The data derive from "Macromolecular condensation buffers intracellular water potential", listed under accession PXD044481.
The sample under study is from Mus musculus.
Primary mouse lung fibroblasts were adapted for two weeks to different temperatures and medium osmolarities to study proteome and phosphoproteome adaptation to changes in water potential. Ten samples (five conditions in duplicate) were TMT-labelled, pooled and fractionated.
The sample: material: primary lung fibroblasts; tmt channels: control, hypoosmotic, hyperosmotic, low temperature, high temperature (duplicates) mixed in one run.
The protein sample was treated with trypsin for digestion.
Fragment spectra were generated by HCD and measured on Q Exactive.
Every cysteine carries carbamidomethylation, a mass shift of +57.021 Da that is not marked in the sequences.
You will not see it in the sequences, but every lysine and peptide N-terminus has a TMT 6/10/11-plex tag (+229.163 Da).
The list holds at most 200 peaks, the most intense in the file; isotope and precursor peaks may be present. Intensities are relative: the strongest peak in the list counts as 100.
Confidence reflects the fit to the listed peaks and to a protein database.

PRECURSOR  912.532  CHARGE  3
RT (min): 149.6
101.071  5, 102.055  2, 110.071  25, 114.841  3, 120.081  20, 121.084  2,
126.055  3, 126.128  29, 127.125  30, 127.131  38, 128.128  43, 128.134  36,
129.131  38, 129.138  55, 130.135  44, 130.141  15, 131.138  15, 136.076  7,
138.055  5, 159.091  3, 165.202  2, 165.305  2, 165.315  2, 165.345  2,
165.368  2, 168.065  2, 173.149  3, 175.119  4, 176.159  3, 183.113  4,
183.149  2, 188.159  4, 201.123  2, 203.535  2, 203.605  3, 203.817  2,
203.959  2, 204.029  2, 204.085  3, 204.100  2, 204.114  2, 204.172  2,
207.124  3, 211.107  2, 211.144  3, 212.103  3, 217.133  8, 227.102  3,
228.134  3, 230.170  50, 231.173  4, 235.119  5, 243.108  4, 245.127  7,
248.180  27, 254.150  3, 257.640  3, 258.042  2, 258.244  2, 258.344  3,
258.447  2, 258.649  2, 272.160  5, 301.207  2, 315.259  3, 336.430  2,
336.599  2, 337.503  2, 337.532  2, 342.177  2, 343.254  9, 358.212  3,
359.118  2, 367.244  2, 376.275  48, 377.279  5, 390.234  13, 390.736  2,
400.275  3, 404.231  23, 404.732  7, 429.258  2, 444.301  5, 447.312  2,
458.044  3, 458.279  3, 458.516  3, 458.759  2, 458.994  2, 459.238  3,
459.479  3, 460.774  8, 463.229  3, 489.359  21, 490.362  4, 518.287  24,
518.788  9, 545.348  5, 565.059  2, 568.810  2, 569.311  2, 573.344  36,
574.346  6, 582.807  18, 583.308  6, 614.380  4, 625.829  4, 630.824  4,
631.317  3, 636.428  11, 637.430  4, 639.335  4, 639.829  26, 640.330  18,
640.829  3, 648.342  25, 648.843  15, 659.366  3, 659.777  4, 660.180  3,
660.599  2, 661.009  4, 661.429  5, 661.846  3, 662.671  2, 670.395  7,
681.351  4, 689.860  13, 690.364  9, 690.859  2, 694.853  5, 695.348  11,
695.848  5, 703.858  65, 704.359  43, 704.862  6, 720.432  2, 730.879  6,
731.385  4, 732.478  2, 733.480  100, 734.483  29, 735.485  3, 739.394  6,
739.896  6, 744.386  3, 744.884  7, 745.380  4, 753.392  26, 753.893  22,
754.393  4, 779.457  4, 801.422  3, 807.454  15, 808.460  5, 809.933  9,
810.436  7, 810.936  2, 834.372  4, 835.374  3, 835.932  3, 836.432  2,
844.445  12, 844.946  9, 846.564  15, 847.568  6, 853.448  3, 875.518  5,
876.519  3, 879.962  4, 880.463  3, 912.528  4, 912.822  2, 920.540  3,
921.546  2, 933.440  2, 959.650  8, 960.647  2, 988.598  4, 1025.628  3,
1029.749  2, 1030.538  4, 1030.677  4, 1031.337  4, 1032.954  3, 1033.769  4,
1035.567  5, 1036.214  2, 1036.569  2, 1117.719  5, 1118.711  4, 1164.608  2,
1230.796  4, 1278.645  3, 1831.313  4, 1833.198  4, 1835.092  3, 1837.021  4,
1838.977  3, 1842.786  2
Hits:
#1 LTEPHLDENQVLSALLPFLK: 0.99
Explained intensity: 77%
Backbone bonds with an ion: 19 of 19
Source protein: E3 ubiquitin-protein ligase RNF213 (Rnf213, E9Q555)
Order not shown by the fragments: none
Identified fragments: Imm-Q (101.071); Imm-E (102.055); Imm-H (110.071); Imm-F (120.081); Imm-F M+1 (121.084); tag reporter (126.128); tag reporter (127.125); tag reporter (127.131); tag reporter (128.128); tag reporter (128.134); tag reporter (129.131); tag reporter (129.138); tag reporter (130.135); tag reporter (130.141); tag reporter (131.138); internal LS-H2O (183.113); internal LP-CO (183.149); internal LS (201.123); internal PH-CO (207.124); internal LP (211.144); internal PF-CO (217.133); internal EP (227.102); internal QV (228.134); whole tag (230.170); whole tag M+1 (231.173); internal PH (235.119); internal NQ (243.108); internal PF (245.127); internal LSA-H2O (254.150); internal LSA (272.160); a1 (315.259); internal NQV (342.177); b1 (343.254); internal LPF (358.212); internal DEN (359.118); y4(2+) (367.244); y1 (376.275); y1 M+1 (377.279); b5(2+) (404.231); b5(2+) M+1 (404.732); b2 (444.301); b6(2+) (460.774); internal PHLD (463.229); y2 (489.359); y2 M+1 (490.362); b7(2+) (518.287); b7(2+) M+1 (518.788); a3 (545.348); b3 (573.344); b3 M+1 (574.346); b8(2+) (582.807); b8(2+) M+1 (583.308); b9-H2O(2+) (630.824); b9-NH3(2+) (631.317); y3 (636.428); y3 M+1 (637.430); b9(2+) (639.829); b9(2+) M+1 (640.330); b9(2+) M+2 (640.829); b4 (670.395); b10-H2O(2+) (694.853); b10-NH3(2+) (695.348); b10-NH3(2+) M+1 (695.848); b10(2+) (703.858); b10(2+) M+1 (704.359); b10(2+) M+2 (704.862); y4 (733.480); y4 M+1 (734.483); y4 M+2 (735.485); b11-H2O(2+) (744.386); b11-NH3(2+) (744.884); b11-NH3(2+) M+1 (745.380); b11(2+) (753.392); b11(2+) M+1 (753.893); b11(2+) M+2 (754.393); a5 (779.457); b12-NH3(2+) (801.422); b5 (807.454); b5 M+1 (808.460); b12(2+) (809.933); b12(2+) M+1 (810.436); b12(2+) M+2 (810.936); b13-H2O(2+) (844.445); b13-H2O(2+) M+1 (844.946); y5 (846.564); y5 M+1 (847.568); b13(2+) (853.448); b14-H2O(2+) (879.962); b14-H2O(2+) M+1 (880.463); precursor(3+) (912.528); b6 (920.540); b6 M+1 (921.546); y6 (959.650); y6 M+1 (960.647); y7 (1030.677); b7 (1035.567); b7 M+1 (1036.569); y8 (1117.719); b8 (1164.608); y9 (1230.796); b9 (1278.645)